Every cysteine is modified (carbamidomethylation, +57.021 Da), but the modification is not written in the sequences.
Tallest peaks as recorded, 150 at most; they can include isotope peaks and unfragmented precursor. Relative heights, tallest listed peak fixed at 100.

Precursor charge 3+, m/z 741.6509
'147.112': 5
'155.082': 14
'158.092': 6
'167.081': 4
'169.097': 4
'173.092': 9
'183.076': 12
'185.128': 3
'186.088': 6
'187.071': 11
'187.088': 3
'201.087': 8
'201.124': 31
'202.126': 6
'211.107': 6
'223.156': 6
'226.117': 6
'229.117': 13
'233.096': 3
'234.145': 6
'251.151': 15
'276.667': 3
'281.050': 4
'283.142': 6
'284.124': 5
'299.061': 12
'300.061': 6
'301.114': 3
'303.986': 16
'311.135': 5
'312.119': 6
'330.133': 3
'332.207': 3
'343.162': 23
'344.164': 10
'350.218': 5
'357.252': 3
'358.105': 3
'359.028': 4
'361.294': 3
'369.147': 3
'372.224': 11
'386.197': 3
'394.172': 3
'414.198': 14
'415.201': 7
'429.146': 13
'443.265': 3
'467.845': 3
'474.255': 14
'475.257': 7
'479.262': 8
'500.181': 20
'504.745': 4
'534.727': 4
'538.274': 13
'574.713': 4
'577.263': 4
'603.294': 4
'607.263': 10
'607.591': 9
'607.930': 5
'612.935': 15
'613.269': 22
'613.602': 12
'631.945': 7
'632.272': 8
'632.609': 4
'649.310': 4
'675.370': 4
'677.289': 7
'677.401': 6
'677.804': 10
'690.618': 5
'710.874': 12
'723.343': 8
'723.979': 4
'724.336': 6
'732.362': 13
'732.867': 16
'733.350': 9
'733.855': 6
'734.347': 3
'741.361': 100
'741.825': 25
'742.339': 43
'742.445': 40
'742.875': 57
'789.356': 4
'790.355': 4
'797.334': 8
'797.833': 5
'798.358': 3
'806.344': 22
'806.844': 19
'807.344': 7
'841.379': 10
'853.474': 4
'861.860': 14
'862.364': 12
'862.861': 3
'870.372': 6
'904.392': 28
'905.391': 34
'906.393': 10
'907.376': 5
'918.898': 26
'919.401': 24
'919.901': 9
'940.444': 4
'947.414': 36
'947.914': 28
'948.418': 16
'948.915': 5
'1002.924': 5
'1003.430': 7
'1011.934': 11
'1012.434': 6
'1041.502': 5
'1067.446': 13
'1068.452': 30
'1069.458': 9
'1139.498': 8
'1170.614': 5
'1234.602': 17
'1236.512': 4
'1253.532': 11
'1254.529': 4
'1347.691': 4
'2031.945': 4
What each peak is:
- y1, 147.112
- y2, 234.145
- y8²⁺, 504.745
- y13²⁺, 806.344
- y14²⁺, 870.372
- y15²⁺, 918.898
- y16²⁺, 947.414
- y16³⁺, 631.945
- y17²⁺, 1011.934
- b2, 201.087
- b3, 330.133
- y13-H2O²⁺, 797.334
- y14-NH3²⁺, 861.860
- y17-H2O²⁺, 1002.924
- b2-H2O, 183.076
- b3-H2O, 312.119
- a2, 173.092
- int(GPQ), 283.142
- int(EGP), 284.124
- y13-H2O²⁺ iso1, 797.833
- y13²⁺ iso1, 806.844
- y13²⁺ iso2, 807.344
- y14-NH3²⁺ iso1, 862.364
- y14-NH3²⁺ iso2, 862.861
- y15²⁺ iso1, 919.401
- y15²⁺ iso2, 919.901
- y16²⁺ iso1, 947.914
- y16²⁺ iso2, 948.418
- y16²⁺ iso3, 948.915
- y17-H2O²⁺ iso1, 1003.430
- y17²⁺ iso1, 1012.434
ID: EAEGPQEESEESCLERESK, 0.99
Error: +1.2 ppm | Share of listed intensity explained: 24% | Bond coverage: 8 of 18 | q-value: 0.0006 | Protein: 17S U2 SnRNP complex component HTATSF1 (HTATSF1, A0A3Q1ML81) | Measured neutral mass: 2221.931 Da | Residues whose order the peaks leave open: E1-A2, E7-E11, S12-E17
Apparently also in the isolation window: DINAYNGEEPTEK, 2+, precursor 740.33. Ions: b2 229.117, b3 343.162, b4 414.198, y4 474.255, b5 577.263, y5 603.294, y7 789.356

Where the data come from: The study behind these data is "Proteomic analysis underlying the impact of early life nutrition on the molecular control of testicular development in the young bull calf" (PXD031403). The material is from Bos taurus. The sample: material: testes parenchyma. The sample was digested using trypsin. Acquisition details: instrument Q Exactive, fragmentation HCD.